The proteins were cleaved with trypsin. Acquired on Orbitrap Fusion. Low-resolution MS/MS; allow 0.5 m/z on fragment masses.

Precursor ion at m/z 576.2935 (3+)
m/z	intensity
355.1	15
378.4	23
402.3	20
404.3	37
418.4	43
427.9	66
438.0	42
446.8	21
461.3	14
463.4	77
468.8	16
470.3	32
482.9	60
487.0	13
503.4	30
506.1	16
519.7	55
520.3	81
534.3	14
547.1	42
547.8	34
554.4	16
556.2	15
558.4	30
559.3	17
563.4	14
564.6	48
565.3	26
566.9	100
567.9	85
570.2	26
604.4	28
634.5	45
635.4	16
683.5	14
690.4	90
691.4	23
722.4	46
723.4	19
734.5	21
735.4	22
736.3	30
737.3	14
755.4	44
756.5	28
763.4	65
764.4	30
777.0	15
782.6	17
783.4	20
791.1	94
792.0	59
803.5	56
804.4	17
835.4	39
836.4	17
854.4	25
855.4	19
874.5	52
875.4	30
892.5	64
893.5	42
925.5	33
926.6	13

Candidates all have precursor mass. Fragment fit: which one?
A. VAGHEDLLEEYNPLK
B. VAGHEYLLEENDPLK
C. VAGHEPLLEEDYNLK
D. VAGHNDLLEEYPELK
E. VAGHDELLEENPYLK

Choice E (VAGHDELLEENPYLK).

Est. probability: 0.99
Peak assignments: [(418.4, "b8++"), (446.8, "y7++"), (482.9, "b9++"), (503.4, "y8++"), (520.3, "y4"), (604.4, "b11++"), (634.5, "y5"), (635.4, "y5 M+1"), (722.4, "b7"), (723.4, "b7 M+1"), (734.5, "b13++"), (763.4, "y6"), (764.4, "y6 M+1"), (791.1, "b14++"), (835.4, "b8"), (836.4, "b8 M+1"), (892.5, "y7"), (893.5, "y7 M+1")]